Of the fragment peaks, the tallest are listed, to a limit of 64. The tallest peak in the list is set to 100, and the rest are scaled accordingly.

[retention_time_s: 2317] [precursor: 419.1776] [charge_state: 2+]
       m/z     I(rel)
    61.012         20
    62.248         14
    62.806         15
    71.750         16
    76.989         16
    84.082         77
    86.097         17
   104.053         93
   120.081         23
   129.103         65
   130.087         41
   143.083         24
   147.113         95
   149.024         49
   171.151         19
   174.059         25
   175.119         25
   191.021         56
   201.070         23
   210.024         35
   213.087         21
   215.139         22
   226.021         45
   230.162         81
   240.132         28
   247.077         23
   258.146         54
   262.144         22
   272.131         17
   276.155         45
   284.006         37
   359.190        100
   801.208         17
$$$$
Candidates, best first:
- MDMTPDK 0.90
Explained intensity: 41% | Source protein: RNA polymerase sigma factor SigA (sigA, P0A4I9) | Position in protein: 243-249 | Taxon: Streptococcus pneumoniae
Marked peaks: 84.082: immonium K-NH3, 104.053: immonium M, 129.103: y1-H2O, 130.087: y1-NH3, 147.113: y1, 247.077: b2, 262.144: y2, 359.190: y3

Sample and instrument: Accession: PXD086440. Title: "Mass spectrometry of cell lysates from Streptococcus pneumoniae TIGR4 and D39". Species in the dataset: Streptococcus pneumoniae TIGR4 and Streptococcus pneumoniae D39. Enzymatic digestion was performed using trypsin. Spectra were acquired on Q Exactive HF.